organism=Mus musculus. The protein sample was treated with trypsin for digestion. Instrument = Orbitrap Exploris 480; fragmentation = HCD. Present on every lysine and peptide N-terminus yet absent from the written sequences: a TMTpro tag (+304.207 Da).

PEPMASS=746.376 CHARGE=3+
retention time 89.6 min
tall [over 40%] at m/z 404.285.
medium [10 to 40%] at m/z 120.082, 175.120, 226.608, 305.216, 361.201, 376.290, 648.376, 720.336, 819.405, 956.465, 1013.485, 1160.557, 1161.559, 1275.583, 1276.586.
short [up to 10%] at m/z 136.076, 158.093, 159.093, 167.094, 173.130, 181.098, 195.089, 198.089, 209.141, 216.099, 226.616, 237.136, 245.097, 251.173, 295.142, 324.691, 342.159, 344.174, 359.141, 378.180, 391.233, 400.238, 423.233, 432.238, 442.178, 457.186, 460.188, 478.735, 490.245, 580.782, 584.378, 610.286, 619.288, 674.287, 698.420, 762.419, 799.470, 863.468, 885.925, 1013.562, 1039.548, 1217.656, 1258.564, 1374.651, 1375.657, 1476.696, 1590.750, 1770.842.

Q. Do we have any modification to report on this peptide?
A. Yes. To report: oxidation on M3.

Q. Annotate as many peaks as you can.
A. 175.12 is y1 +R, 361.20 is y2 +W, 490.25 is y3 +E, 619.29 is y4 +E, 720.34 is y5 +T, 819.41 is y6 +V, 956.47 is y7 +H, 478.74 is y7++, 1013.49 is y8 +G, 1160.56 is y9 +F, 580.78 is y9++, 1275.58 is y10 +D, 1374.65 is y11 +V, 404.29 is b1 +V, 648.38 is b3 +PM[Oxidation], 762.42 is b4 +N, 863.47 is b5 +T, 158.09 is y1-NH3, 344.17 is y2-NH3, 1258.56 is y10-NH3, 584.38 is b3-CH4SO, 698.42 is b4-CH4SO, 799.47 is b5-CH4SO, 1013.56 is b7-CH4SO, 1217.66 is b9-CH4SO, 376.29 is a1, 167.09 is internal-GH-CO, 195.09 is internal-GH, 198.09 is internal-NT-H2O, 209.14 is internal-HV-CO, 216.10 is internal-NT, 237.14 is internal-HV, 245.10 is internal-PM[Oxidation], 342.16 is internal-FGH, 359.14 is internal-PM[Oxidation]N, 457.19 is internal-DFGH, 460.19 is internal-PM[Oxidation]NT, 674.29 is internal-PM[Oxidation]NTVD, 120.08 is Imm-F, 159.09 is Imm-W, 305.22 is tag ion, 1161.56 is y9 13C, 1276.59 is y10 13C, 1375.66 is y11 13C

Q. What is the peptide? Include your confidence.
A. VPM[Oxidation]NTVDFGHVTEEWR (0.99)